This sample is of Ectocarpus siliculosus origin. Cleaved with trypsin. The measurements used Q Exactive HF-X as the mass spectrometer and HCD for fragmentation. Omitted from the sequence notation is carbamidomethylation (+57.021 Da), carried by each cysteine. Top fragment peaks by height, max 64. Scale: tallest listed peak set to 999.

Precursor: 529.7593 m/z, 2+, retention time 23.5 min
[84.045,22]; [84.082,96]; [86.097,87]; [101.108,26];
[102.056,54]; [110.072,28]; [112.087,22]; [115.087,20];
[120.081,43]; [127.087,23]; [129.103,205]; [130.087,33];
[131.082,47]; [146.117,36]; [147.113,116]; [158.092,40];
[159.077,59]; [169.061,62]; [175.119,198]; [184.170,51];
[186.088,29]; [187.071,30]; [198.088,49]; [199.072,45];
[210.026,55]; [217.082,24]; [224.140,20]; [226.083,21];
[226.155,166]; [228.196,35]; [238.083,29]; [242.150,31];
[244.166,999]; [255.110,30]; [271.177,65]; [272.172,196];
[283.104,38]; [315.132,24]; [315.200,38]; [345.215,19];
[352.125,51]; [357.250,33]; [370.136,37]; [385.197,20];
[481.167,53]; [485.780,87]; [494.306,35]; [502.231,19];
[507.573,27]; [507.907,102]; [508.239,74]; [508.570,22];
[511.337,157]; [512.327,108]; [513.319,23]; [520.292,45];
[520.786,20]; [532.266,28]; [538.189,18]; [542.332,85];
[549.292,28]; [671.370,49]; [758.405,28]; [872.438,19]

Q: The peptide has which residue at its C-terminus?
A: That is lysine (K).

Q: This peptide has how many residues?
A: Peptide length = 11 residues.

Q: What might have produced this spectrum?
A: EGGGSEGQIPK 99%

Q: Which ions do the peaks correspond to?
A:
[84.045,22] [Imm-E-H2O]; [84.082,96] [Imm-K-NH3]; [86.097,87] [Imm-L/I]; [101.108,26] [Imm-K];
[102.056,54] [a1]; [110.072,28] [?]; [112.087,22] [?]; [115.087,20] [?];
[120.081,43] [?]; [127.087,23] [?]; [129.103,205] [y1-H2O]; [130.087,33] [y1-NH3];
[131.082,47] [?]; [146.117,36] [?]; [147.113,116] [y1]; [158.092,40] [?];
[159.077,59] [a2]; [169.061,62] [b2-H2O]; [175.119,198] [?]; [184.170,51] [?];
[186.088,29] [?]; [187.071,30] [b2]; [198.088,49] [?]; [199.072,45] [?];
[210.026,55] [?]; [217.082,24] [?]; [224.140,20] [?]; [226.083,21] [b3-H2O];
[226.155,166] [y2-H2O]; [228.196,35] [?]; [238.083,29] [?]; [242.150,31] [?];
[244.166,999] [y2]; [255.110,30] [?]; [271.177,65] [?]; [272.172,196] [?];
[283.104,38] [b4-H2O]; [315.132,24] [EGQ internal]; [315.200,38] [?]; [345.215,19] [?];
[352.125,51] [?]; [357.250,33] [y3]; [370.136,37] [b5-H2O]; [385.197,20] [?];
[481.167,53] [?]; [485.780,87] [?]; [494.306,35] [?]; [502.231,19] [?];
[507.573,27] [?]; [507.907,102] [?]; [508.239,74] [?]; [508.570,22] [?];
[511.337,157] [?]; [512.327,108] [?]; [513.319,23] [?]; [520.292,45] [?];
[520.786,20] [?]; [532.266,28] [?]; [538.189,18] [?]; [542.332,85] [y5];
[549.292,28] [?]; [671.370,49] [y6]; [758.405,28] [y7]; [872.438,19] [?]

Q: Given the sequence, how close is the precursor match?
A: Error 0.0 ppm vs. calculated m/z 529.7593.

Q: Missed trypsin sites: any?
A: Missed sites: 0.

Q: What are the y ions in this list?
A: y1, y2, y3, y5, y6 and y7.

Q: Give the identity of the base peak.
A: The peak at m/z 244.166 comes from y2, that is, the last 2 residues (PK), charge 1+.